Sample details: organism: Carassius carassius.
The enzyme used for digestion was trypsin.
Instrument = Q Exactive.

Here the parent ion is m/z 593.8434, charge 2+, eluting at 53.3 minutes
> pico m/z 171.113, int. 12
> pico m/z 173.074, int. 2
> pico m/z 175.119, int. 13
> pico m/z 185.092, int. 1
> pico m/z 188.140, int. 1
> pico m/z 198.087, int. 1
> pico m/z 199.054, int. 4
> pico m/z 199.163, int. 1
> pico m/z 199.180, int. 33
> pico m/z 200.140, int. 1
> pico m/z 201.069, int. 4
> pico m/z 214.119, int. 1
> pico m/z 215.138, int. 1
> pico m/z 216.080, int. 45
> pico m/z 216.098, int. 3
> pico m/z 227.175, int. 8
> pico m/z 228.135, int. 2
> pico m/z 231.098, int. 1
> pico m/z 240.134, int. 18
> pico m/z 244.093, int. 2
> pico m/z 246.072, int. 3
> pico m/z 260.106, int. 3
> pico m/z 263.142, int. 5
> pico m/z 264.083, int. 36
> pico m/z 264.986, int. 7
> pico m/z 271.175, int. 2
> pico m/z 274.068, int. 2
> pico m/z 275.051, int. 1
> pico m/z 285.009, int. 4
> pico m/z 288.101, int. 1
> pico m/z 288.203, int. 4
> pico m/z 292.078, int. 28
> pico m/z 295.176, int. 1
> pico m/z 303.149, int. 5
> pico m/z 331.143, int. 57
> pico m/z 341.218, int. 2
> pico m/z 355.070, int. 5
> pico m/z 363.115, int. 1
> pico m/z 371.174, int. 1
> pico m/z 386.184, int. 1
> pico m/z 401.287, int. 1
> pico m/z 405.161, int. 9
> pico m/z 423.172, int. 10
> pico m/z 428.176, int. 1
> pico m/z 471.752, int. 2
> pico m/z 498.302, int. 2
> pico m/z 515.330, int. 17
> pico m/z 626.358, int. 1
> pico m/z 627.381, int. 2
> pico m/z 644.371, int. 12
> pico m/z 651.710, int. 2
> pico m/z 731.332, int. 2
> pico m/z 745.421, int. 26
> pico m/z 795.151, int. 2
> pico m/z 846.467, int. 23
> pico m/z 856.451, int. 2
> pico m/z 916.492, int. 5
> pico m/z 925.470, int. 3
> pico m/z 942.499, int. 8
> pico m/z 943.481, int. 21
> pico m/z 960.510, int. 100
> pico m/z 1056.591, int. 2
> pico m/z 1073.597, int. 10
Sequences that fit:
* IINTTENLIR 50%
* IINTTENLLR 50%
Fragment ions (top candidate): 960.510 y8, 199.180 a2, 745.421 y6, 846.467 y7, 943.481 y8-NH3, 515.330 y4, 175.119 y1, 644.371 y5, 1073.597 y9, 227.175 b2, 942.499 y8-H2O, 288.203 y2, 216.098 NT internal, 498.302 y4-NH3, 341.218 b3, 244.093 EN internal, 228.135 IN internal, 271.175 y2-NH3, 471.752 y8-H2O²⁺, 401.287 y3, 200.140 IN-CO internal, 626.358 y5-H2O, 198.087 NT-H2O internal, 231.098 TE internal